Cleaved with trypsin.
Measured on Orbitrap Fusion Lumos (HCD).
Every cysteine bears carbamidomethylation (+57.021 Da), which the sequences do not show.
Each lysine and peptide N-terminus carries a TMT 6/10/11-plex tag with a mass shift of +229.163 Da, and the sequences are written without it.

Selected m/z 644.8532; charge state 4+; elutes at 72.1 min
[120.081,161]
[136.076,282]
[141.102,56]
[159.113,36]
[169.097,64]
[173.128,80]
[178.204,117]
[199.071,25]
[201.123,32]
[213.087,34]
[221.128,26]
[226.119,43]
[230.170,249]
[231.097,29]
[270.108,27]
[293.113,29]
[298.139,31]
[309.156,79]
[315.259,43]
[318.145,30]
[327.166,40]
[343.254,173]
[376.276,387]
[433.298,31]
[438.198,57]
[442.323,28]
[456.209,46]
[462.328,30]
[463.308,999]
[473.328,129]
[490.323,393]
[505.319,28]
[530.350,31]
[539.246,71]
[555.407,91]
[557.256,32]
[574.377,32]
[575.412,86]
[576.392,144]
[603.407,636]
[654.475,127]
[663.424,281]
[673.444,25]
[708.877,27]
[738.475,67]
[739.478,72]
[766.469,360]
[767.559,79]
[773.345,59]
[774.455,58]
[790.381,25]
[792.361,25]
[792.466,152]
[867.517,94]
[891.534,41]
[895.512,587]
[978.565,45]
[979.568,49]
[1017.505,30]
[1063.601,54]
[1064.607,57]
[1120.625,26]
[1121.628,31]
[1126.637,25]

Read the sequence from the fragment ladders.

A neutral mass of 2575.384 Da follows from the precursor at m/z 644.8532 with charge 4+.

y series, reading in from the C-terminus, initial value water plus a proton (19.018):
y1 376.276: +357.258 = K(+229.16)
y2 463.308: +87.032 = S
y3 576.392: +113.084 = L/I
y4 663.424: +87.032 = S
y5 792.466: +129.042 = E
y6 891.534: +99.068 = V
y7 978.565: +87.031 = S
From the last y ion to the intact peptide (MH+): 1597.83 = residues left unassigned

b ladder (N-terminus first), start = proton (1.007):
b1 343.254: +342.247 = L/I with the terminal +229.16
b2 490.323: +147.069 = F
b3 603.407: +113.084 = L/I
b4 766.469: +163.062 = Y
b5 895.512: +129.043 = E
b7 1063.601: +168.089 = a gap that may be A + P (this step gives no order)
b8 1120.625: +57.024 = G

Joining the ladders at b 1120.625 and y 978.565: 478.21 = residues left unassigned

Reading, N- to C-terminus: LFLYE<168.089>G<478.21>SVESLSK (unresolved stretches are given as masses). I and L are not distinguished.

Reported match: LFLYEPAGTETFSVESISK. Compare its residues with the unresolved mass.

PA accounts for the 168.089 gap (calc. 168.090).
TETF accounts for the 478.21 gap (calc. 478.206).
Its calculated mass is 2575.383 Da, and the precursor gives 2575.384.

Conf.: very strong
Fragment assignments: 376.28: y1+; 463.31: y2+; 576.39: y3+; 663.42: y4+; 792.47: y5+; 891.53: y6+; 978.57: y7+; 343.25: b1+; 490.32: b2+; 603.41: b3+; 766.47: b4+; 895.51: b5+; 1063.60: b7+; 1120.63: b8+; 774.46: y5-H2O+; 315.26: a1+; 462.33: a2+; 575.41: a3+; 738.48: a4+; 867.52: a5+; 141.10: PA-CO internal; 169.10: PA internal; 173.13: SI-CO internal; 201.12: SI internal; 213.09: TE-H2O internal; 226.12: PAG internal; 231.10: TE internal; 293.11: YE internal; 298.14: EPA internal; 327.17: PAGT internal; 456.21: PAGTE internal; 557.26: PAGTET internal; 120.08: immonium F; 136.08: immonium Y; 230.17: whole tag; 979.57: y7+ 13C; 1064.61: b7+ 13C; 1121.63: b8+ 13C